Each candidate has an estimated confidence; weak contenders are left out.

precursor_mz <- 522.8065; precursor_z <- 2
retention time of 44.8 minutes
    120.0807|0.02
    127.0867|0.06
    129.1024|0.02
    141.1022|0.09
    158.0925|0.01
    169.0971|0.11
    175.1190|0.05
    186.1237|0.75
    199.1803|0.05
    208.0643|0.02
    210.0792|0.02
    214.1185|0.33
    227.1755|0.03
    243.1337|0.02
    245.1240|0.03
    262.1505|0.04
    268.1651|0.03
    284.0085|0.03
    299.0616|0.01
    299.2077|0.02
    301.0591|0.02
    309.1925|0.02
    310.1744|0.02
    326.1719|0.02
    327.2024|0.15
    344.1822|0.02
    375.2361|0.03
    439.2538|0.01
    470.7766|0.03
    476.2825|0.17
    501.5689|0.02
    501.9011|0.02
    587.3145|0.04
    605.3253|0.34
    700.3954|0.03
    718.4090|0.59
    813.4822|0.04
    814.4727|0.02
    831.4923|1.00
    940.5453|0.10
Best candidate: NVLLETLSR
P(correct): 99%
Elemental formula: C45H81N13O15
Mass error: +0.9 ppm
Share of listed intensity explained: 86%
Protein: Alpha-2-macroglobulin receptor-associated protein (LRPAP1, P30533)
Residues: 187-195
Stretches of unproven order: N1-V2
Ions assigned:
* 175.1190 = y1
* 262.1505 = y2
* 375.2361 = y3
* 476.2825 = y4
* 605.3253 = y5
* 718.4090 = y6
* 831.4923 = y7
* 214.1185 = b2
* 327.2024 = b3
* 158.0925 = y1-NH3
* 245.1240 = y2-NH3
* 587.3145 = y5-H2O
* 700.3954 = y6-H2O
* 813.4822 = y7-H2O
* 814.4727 = y7-NH3
* 309.1925 = b3-H2O
* 310.1744 = b3-NH3
* 186.1237 = a2
* 299.2077 = a3
* 199.1803 = int LL-CO
* 227.1755 = int LL
* 243.1337 = int LE
* 326.1719 = int LET-H2O
* 344.1822 = int LET

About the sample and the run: Source species: Homo sapiens. The method of fragmentation was HCD.